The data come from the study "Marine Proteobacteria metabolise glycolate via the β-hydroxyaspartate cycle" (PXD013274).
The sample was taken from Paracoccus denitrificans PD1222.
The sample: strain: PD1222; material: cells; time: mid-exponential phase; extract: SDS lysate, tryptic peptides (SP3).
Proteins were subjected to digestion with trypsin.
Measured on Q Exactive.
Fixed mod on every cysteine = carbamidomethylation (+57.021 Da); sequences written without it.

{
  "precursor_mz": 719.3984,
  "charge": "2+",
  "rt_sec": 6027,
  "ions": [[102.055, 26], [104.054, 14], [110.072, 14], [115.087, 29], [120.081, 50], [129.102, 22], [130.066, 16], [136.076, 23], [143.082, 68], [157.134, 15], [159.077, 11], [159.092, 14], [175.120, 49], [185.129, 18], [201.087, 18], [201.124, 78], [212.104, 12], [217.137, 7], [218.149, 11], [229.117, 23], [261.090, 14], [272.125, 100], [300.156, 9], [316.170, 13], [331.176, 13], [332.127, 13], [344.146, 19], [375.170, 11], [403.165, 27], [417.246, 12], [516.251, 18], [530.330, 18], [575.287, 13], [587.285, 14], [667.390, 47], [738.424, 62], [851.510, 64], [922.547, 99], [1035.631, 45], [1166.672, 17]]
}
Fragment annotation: [(102.055, "imm. E"), (104.054, "imm. M"), (110.072, "imm. H"), (115.087, "a2"), (143.082, "b2"), (157.134, "int(LA-CO)"), (175.120, "y1"), (185.129, "int(LA)"), (201.087, "int(AE)"), (261.090, "int(EM)"), (272.125, "b3"), (316.170, "int(MLA)"), (332.127, "int(AEM)"), (375.170, "a4"), (403.165, "b4"), (417.246, "y3"), (516.251, "b5"), (530.330, "y4"), (587.285, "b6"), (667.390, "y5"), (738.424, "y6"), (851.510, "y7"), (922.547, "y8"), (1035.631, "y9"), (1166.672, "y10")]
First choice: AAEMLALAHLLER
Estimated confidence: confident, 99%
Formula: C63H108N18O18S; Calculated monoisotopic mass: 1436.7810 Da; Error: +0.9 ppm; Bonds covered: 10 of 12; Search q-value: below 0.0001; Protein: Carbohydrate ABC transporter ATP-binding protein, CUT1 family (Pden_2469, A1B4W2); Organism: Paracoccus denitrificans; Stretches of unproven order: L11-E12